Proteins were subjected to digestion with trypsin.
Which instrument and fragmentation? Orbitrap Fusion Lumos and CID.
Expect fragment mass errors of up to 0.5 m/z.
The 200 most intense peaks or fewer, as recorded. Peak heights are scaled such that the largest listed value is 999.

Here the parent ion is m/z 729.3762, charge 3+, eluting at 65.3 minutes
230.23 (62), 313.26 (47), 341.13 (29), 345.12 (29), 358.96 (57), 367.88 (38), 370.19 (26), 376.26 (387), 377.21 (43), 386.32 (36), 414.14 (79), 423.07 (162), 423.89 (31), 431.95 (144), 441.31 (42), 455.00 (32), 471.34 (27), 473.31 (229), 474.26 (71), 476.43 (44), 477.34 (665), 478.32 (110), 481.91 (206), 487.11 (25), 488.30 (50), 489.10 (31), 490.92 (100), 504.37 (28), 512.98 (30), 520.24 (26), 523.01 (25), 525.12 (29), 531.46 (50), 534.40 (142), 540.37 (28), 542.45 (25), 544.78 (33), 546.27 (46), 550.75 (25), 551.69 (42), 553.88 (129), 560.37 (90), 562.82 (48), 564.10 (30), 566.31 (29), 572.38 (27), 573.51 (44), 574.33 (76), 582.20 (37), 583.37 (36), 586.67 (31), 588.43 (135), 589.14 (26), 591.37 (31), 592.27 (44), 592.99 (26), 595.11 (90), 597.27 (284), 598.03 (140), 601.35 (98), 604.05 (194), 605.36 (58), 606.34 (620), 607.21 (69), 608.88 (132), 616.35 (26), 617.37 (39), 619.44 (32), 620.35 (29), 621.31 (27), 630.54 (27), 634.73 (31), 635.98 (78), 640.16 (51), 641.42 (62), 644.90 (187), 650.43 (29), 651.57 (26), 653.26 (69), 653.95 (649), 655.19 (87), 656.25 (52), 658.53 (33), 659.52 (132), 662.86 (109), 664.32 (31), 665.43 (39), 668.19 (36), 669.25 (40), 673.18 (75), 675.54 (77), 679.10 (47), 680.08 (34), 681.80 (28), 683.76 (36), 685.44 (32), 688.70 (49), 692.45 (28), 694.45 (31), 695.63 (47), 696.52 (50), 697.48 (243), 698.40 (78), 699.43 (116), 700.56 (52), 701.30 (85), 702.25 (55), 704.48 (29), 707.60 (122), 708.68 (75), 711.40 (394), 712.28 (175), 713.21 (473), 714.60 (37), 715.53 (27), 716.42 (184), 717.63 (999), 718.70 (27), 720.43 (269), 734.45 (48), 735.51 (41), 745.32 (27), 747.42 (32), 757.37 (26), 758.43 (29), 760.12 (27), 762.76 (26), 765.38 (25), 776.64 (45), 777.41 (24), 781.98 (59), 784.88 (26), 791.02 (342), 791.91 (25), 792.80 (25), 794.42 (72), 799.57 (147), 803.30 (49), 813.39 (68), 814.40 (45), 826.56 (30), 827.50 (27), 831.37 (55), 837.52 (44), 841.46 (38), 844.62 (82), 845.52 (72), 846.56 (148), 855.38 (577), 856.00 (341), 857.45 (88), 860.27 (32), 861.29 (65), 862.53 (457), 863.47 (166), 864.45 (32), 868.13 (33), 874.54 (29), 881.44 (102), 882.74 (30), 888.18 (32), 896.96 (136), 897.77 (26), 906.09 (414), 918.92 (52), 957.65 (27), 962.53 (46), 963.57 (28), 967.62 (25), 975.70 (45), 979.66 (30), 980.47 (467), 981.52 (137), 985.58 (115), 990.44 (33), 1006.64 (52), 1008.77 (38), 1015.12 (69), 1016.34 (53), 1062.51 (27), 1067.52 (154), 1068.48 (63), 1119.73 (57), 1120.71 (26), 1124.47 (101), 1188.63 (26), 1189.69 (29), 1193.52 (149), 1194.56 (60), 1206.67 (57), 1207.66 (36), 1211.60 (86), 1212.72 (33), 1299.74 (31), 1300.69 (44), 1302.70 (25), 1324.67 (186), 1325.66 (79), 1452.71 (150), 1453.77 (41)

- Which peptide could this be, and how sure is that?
  [TMT6plex]-STDSSSSVSGSLQQETK[TMT6plex] (confidence 99%)

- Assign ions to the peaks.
  376.26  y1
477.34  y2
606.34  y3
734.45  y4
862.53  y5
431.95  y5++
1062.51  y7
1119.73  y8
560.37  y8++
1206.67  y9
604.05  y9++
794.42  b6
881.44  b7
980.47  b8
490.92  b8++
1067.52  b9
534.40  b9++
1124.47  b10
1211.60  b11
1324.67  b12
662.86  b12++
1452.71  b13
791.02  b14++
855.38  b15++
906.09  b16++
588.43  y3-H2O
716.42  y4-H2O
481.91  b8-H2O++
553.88  b10-H2O++
1193.52  b11-H2O
597.27  b11-H2O++
846.56  b15-H2O++
896.96  b16-H2O++
377.21  y1 isotope
478.32  y2 isotope
607.21  y3 isotope
863.47  y5 isotope
981.52  b8 isotope
1068.48  b9 isotope
1120.71  y8 isotope
1194.56  b11-H2O isotope
1207.66  y9 isotope
1212.72  b11 isotope
1325.66  b12 isotope
1453.77  b13 isotope

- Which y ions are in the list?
  y1, y2, y3, y4, y5, y7, y8 and y9.

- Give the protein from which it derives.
  Caspase activity and apoptosis inhibitor 1 (Caap1, Q8VDY9), residues 68 to 84.